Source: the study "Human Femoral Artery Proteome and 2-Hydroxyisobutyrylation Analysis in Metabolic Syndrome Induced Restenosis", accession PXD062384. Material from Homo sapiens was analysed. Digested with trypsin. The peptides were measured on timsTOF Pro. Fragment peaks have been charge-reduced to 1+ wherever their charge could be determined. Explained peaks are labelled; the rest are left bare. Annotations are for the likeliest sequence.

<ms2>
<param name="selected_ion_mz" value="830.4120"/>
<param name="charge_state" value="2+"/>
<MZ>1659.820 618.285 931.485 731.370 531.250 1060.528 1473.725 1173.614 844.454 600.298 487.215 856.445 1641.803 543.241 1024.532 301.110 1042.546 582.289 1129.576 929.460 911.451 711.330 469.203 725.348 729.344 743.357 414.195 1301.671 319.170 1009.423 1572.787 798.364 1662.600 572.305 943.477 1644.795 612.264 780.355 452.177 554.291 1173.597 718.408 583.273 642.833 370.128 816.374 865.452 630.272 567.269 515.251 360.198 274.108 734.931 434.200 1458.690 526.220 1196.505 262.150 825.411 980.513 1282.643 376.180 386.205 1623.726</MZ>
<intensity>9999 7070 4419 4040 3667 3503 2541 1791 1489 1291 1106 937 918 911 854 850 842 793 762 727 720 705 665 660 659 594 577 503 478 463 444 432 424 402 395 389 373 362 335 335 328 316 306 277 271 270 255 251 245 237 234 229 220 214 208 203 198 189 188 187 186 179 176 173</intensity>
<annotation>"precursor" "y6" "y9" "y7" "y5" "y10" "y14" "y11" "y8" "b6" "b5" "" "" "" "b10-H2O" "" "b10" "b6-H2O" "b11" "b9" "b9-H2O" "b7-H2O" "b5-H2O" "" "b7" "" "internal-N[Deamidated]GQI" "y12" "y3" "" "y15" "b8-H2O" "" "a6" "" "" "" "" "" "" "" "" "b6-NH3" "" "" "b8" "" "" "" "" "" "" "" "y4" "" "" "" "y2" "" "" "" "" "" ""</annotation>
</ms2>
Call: SVN[Deamidated]GQIESLISPDGSR
P(correct): 0.95
Mods: deamidation on N3 | Monoisotopic mass: 1658.8111 Da | Error: -1.0 ppm | Explained intensity: 80% | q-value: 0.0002 | Protein's organism: Homo sapiens | Stretches of unproven order: N3-G4, S15-R16